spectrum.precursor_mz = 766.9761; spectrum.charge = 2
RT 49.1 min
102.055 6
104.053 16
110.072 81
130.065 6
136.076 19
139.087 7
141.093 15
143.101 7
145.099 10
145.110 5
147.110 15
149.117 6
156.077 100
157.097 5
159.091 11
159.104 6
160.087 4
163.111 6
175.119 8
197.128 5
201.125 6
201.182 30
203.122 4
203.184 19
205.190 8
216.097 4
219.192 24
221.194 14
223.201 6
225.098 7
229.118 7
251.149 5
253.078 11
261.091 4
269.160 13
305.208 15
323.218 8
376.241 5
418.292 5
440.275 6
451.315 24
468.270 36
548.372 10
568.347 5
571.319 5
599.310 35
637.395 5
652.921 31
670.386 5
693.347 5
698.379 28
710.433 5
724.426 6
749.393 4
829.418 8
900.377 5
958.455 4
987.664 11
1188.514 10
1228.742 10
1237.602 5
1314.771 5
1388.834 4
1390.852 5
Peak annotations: {"y1+": 451.315, "y2+": 548.372, "y6+": 987.664, "y9++": 652.921, "y10++": 710.433, "b2+": 229.118, "b7-H2O+": 698.379, "a2+": 201.125}
ID: IDFGLGLLRPK[iTRAQ8plex]
Assignment confidence: medium, 75%
Neutral mass: 1531.938 Da

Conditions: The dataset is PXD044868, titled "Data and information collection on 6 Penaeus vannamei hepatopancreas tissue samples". The sample analysed here came from Penaeus vannamei. Experimental condition: material: hepatopancreas; treatment: white spot syndrome virus infection; time: 12 h post infection. Peptides were produced with trypsin as the protease. Run on Q Exactive HF.